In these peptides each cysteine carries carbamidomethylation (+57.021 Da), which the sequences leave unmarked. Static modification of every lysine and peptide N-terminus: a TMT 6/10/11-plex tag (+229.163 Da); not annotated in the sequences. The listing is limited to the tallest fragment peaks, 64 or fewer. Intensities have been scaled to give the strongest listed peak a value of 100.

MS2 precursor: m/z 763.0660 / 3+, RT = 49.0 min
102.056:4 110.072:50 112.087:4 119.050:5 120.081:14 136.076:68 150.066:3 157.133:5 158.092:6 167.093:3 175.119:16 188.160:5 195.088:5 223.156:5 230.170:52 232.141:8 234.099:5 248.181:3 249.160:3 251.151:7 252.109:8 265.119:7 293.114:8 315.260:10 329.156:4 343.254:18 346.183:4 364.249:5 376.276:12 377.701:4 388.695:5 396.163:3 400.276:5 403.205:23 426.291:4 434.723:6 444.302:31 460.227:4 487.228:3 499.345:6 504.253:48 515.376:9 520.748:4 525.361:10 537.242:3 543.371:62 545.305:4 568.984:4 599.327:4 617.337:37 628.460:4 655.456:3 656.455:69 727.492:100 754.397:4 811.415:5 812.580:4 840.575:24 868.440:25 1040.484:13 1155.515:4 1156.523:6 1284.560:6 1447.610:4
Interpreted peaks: y_1 175.12, y_2 232.14, y_3 346.18, y_4 403.21, y_5 504.25, y_6 617.34, y_7 754.40, y_7(2+) 377.70, y_8 811.42, y_9 868.44, y_9(2+) 434.72, y_11 1040.48, y_11(2+) 520.75, y_12 1155.52, y_13 1284.56, y_14 1447.61, b_1 343.25, b_2 444.30, b_3 543.37, b_4 656.46, b_5 727.49, b_6 840.58, y_1-NH3 158.09, y_3-NH3 329.16, y_5-NH3 487.23, y_6-H2O 599.33, b_2-H2O 426.29, b_3-H2O 525.36, a_1 315.26, a_3 515.38, a_4 628.46, a_6 812.58, int. GH-CO 167.09, int. GH 195.09, int. HL-CO 223.16, int. HL 251.15, int. GGH 252.11, int. YE-CO 265.12, int. YE 293.11, imm. E 102.06, imm. H 110.07, imm. R-NH3 112.09, imm. Y 136.08, intact tag 230.17, y_12+i 1156.52
Candidate peptides: {"ITVIAIYEDGDGGHLTGNGR": "99%"}
Modified residues: only the fixed ones
Chemical formula: C96[13C]4H160N27[15N]O33
Error: -2.0 ppm
Backbone bonds with an ion: 18 of 19
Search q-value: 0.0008
From protein: Collagen alpha-1(XII) chain (Col12a1, Q60847)
Location: 2095-2114
Species: Mus musculus
Observed mass: 2286.176 Da
Order taken from the database: G10-D11

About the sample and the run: Sample: Mus musculus. Experimental condition: strain: C57BL/6 background; material: tibialis anterior muscle; health: mixed: healthy and Duchenne muscular dystrophy models; time: 80 weeks of age; multiplexed genotypes: wild type, mdx, mdx52 (3 mice each); fraction: IEF fraction 54. The protein sample was treated with trypsin for digestion. How were the spectra acquired? On Q Exactive, using HCD.